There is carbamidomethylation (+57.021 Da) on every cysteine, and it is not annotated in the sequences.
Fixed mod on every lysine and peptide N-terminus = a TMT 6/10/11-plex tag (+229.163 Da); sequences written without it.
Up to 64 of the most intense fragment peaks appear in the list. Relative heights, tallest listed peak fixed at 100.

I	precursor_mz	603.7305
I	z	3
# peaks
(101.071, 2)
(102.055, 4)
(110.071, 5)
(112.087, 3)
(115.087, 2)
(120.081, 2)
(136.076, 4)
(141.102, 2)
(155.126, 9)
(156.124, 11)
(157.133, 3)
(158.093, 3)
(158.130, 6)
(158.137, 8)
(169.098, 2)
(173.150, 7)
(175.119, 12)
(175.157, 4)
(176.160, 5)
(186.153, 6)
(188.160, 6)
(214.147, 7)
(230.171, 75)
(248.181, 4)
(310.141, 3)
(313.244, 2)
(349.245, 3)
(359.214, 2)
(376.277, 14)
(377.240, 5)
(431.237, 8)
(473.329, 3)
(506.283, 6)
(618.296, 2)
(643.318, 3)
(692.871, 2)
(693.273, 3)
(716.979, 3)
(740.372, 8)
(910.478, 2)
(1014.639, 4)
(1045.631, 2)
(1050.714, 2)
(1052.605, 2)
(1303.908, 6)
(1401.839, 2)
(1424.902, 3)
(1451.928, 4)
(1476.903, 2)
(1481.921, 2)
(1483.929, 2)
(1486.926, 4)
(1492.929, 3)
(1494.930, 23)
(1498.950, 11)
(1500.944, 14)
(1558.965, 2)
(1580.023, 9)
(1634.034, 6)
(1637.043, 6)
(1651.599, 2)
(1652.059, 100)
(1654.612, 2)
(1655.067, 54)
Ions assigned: 376.277: y1 +K | 1303.908: y5 | 716.979: y6++ +E | 377.240: b1 +F | 506.283: b2 +E | 349.245: a1 | 102.055: immonium E | 120.081: immonium F | 230.171: whole tag
Ranking:
1) FEVNKKK (confidence 0.90)
Modifications: only the fixed ones
Formula: C73[13C]16H149N15[15N]4O19
Precursor error: +0.1 ppm
Share of listed intensity explained: 22%
Backbone bonds with an ion: 3 of 6
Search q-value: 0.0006
Stretches of unproven order: V3-K6

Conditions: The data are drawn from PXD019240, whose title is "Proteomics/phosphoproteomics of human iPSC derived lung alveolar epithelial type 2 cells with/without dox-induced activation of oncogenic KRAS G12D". The sample was obtained from Homo sapiens. The peptides come from proteins digested with trypsin. Measured on Q Exactive HF-X. Fragment m/z values are singly charged equivalents where a charge could be assigned, and as recorded otherwise.